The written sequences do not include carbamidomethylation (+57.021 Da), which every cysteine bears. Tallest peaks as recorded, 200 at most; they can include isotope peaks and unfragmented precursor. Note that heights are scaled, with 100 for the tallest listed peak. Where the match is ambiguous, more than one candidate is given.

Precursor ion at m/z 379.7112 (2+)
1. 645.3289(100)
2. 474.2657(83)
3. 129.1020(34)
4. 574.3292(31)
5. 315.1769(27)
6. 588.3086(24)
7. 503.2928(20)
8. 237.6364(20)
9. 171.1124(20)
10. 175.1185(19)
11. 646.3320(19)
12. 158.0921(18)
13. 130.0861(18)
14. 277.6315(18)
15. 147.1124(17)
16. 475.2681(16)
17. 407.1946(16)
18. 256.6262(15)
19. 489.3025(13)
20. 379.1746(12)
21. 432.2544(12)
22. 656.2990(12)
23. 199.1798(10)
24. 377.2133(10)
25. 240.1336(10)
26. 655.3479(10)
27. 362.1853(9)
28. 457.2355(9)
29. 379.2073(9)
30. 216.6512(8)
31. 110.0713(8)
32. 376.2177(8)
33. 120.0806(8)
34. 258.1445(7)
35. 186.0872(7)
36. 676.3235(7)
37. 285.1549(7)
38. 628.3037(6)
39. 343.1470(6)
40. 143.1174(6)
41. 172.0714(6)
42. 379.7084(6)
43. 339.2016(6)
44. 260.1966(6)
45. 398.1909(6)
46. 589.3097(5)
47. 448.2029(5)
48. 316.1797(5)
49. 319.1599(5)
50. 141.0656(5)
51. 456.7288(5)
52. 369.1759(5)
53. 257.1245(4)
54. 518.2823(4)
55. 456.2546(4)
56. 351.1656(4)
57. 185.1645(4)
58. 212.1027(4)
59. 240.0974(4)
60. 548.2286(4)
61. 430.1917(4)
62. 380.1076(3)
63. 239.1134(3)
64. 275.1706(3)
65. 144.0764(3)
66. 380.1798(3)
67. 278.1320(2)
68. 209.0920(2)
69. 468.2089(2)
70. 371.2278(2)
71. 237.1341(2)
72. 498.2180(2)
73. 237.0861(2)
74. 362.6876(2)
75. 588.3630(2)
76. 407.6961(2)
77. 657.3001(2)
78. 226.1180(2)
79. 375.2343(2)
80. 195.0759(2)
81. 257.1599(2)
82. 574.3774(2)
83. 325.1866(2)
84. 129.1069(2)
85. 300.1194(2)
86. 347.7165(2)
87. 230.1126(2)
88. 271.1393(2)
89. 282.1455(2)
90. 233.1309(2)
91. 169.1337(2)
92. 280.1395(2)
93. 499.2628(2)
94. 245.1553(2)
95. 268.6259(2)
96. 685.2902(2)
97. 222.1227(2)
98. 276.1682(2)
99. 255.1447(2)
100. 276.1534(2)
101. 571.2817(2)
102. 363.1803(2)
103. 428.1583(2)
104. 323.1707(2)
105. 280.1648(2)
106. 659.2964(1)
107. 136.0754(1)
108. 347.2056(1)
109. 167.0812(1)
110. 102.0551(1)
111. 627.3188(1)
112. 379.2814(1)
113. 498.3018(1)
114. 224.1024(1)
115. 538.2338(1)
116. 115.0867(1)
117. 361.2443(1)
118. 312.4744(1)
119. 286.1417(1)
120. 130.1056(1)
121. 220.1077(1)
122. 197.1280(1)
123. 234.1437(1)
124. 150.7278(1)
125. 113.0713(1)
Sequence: IGNPTTR [near certain]
Mods: none | Molecular formula: C31H55N11O11 | Theoretical neutral mass: 757.4083 Da | Precursor mass error: -0.5 ppm | Bond coverage: 6 of 6 | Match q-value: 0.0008 | Protein: O-succinylhomoserine sulfhydrylase (NAMH_0889, B9L9I4)
Assignments: y6 at 645.3289; y4 at 474.2657; y5 at 588.3086; y4++ at 237.6364; b2 at 171.1124; y1 at 175.1185; y6 iso1 at 646.3320; y1-NH3 at 158.0921; y4 iso1 at 475.2681; y3 at 377.2133; y4-NH3 at 457.2355; b3 at 285.1549; y6-NH3 at 628.3037; a2 at 143.1174; int. GN at 172.0714; parent++ at 379.7084; y5 iso1 at 589.3097; y4-H2O at 456.2546; int. NP at 212.1027; int. GN-CO at 144.0764; a3 at 257.1599; y2 at 276.1682; y5-NH3 at 571.2817; y6++ at 323.1707; y6-H2O at 627.3188; y5-NH3++ at 286.1417

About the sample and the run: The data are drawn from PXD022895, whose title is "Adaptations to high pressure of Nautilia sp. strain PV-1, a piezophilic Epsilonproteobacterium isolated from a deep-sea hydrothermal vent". Organism: Nautilia sp. PV-1. Sample conditions: strain: PV-1; material: cells; genome: NZ_CP026530. Proteolysis was carried out with trypsin. For these measurements the instrument was Q Exactive HF.